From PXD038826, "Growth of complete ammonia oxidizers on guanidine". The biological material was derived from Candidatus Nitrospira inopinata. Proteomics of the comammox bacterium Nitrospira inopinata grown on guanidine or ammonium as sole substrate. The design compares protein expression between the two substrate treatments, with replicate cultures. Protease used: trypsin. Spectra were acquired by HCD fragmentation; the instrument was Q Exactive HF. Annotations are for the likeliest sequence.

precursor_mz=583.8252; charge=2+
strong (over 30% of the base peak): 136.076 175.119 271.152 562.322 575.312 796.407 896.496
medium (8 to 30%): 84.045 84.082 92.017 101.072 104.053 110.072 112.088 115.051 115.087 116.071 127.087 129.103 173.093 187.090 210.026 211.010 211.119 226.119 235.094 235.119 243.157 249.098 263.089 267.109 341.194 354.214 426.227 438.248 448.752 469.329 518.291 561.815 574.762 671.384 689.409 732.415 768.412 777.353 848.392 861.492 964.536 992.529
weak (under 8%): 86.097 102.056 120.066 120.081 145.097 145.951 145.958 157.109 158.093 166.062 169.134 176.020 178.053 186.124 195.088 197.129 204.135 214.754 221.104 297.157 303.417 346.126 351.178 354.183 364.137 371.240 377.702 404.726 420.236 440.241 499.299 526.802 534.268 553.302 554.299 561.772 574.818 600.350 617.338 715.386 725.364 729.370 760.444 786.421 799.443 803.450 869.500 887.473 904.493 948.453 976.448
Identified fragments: y1 175.12 | y3 371.24 | y5 499.30 | y6 600.35 | y7 671.38 | y8 799.44 | y9 896.50 | y9 2+ 448.75 | y10 2+ 526.80 | b1 115.05 | b2 271.15 | b7 725.36 | b8 796.41 | b10 992.53 | y1-H2O 157.11 | y1-NH3 158.09 | y3-NH3 354.21 | y9-NH3 2+ 440.24 | y10-NH3 2+ 518.29 | b3-NH3 351.18 | b7-H2O 2+ 354.18 | a2 243.16 | a8 768.41 | a10 964.54 | p-H2O 2+ 574.82 | p-NH3 2+ 575.31 | int GAP 226.12 | int PQA 297.16 | imm. Q-NH3 84.05 | imm. Q 101.07 | imm. R-NH3 112.09
Assignment: (carb)-ARPQATGAPVR - moderate, 80%
Observed mass: 1165.636 Da